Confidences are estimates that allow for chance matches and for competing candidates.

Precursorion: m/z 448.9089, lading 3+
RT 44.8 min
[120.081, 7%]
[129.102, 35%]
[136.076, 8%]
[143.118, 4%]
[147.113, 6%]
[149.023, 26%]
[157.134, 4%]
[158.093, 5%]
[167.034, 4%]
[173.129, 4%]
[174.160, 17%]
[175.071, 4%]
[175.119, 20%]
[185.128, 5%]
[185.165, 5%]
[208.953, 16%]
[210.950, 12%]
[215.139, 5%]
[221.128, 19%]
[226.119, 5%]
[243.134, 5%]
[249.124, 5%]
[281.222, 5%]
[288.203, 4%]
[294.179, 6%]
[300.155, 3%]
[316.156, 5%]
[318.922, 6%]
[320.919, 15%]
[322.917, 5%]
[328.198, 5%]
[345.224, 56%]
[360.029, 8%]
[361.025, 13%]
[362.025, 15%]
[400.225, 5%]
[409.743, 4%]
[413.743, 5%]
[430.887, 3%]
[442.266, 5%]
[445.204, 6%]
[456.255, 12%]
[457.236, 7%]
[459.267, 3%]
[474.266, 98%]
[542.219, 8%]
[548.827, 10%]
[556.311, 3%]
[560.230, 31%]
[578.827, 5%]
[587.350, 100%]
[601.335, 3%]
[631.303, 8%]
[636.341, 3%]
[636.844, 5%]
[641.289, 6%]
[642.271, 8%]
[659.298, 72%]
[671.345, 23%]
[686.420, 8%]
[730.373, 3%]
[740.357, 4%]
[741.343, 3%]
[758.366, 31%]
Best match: DSNKDVVIEGLR [0.99]
Modified residues: none
Chemical formula: C56H97N17O21
Precursor mass error: +0.3 ppm
Cleavages seen: 8 of 11
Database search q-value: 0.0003
Protein's organism: Candida albicans
Neutral mass: 1343.705 Da
Order taken from the database: D1-K4
Peak assignments:
y1 175.119
y2 288.203
y3 345.224
y4 474.266
y5 587.350
y5^2 294.179
y6 686.420
b4 445.204
b5 560.230
b6 659.298
b7 758.366
y1-NH3 158.093
y3-NH3 328.198
y4-H2O 456.255
y4-NH3 457.236
b5-H2O 542.219
b6-H2O 641.289
b6-NH3 642.271
b7-H2O 740.357
b7-NH3 741.343
a2 175.071
a6 631.303
a7 730.373
internal IE-CO 215.139
internal IE 243.134
internal IEG 300.155
internal KDVV 442.266

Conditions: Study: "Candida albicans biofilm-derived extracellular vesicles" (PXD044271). The sample analysed here came from Candida albicans. Proteomic identification of proteins carried by extracellular vesicles isolated from 48-h biofilms of Candida albicans, used to study the vesicles' roles in caspofungin tolerance, biofilm detachment and proteolytic activity. The deposited run covers vesicles from strain SC5314. Recorded for this sample: strain: SC5314; material: biofilm-derived extracellular vesicles; medium: RPMI 1640 with HEPES; time: 48 h biofilm growth. The digest was prepared with trypsin. Which instrument? Q Exactive HF.